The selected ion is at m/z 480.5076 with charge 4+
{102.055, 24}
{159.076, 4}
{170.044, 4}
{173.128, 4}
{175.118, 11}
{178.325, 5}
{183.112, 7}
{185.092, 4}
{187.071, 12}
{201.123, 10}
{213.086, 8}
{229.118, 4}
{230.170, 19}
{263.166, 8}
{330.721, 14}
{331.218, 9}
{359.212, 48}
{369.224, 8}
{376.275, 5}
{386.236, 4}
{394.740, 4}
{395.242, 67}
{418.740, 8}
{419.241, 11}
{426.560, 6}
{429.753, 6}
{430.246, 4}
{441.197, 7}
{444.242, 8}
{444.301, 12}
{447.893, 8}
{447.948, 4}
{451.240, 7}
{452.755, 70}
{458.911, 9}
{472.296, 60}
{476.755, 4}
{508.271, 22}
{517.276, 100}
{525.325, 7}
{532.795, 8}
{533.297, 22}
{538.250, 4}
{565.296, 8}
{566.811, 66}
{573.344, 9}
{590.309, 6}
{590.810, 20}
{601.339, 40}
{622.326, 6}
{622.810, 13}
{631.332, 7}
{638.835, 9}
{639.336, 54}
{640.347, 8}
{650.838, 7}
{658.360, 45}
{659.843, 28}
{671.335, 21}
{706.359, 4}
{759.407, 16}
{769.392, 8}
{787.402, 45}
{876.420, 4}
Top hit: [TMT6plex]-ELEGEVEN[Deamidated]EQK[TMT6plex]R
Confidence: 0.95
Close rivals: -
Calculated monoisotopic mass: 1918.0049 Da
Mass error: -1.9 ppm
Share of listed intensity explained: 72%
Neutral mass: 1918.001 Da
Identified fragments: 102.06: E immonium; 159.08: int EG-CO; 175.12: y(1); 187.07: int EG; 201.12: int EV-CO; 229.12: int EV; 230.17: intact tag; 330.72: y(3)(2+); 331.22: a(1); 359.21: b(1); 386.24: y(4)-H2O(2+); 395.24: y(4)(2+); 444.24: y(5)-NH3(2+); 444.30: a(2); 452.76: y(5)(2+); 472.30: b(2); 508.27: y(6)-H2O(2+); 517.28: y(6)(2+); 566.81: y(7)(2+); 573.34: a(3); 601.34: b(3); 622.33: y(8)-H2O(2+); 631.33: y(8)(2+); 640.35: b(4)-H2O; 650.84: y(9)-H2O(2+); 658.36: b(4); 659.84: y(9)(2+); 759.41: a(5); 769.39: b(5)-H2O; 787.40: b(5)

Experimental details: The sample derives from Mus musculus. Proteins were digested with trypsin. Tandem mass spectra were obtained on Orbitrap Fusion Lumos.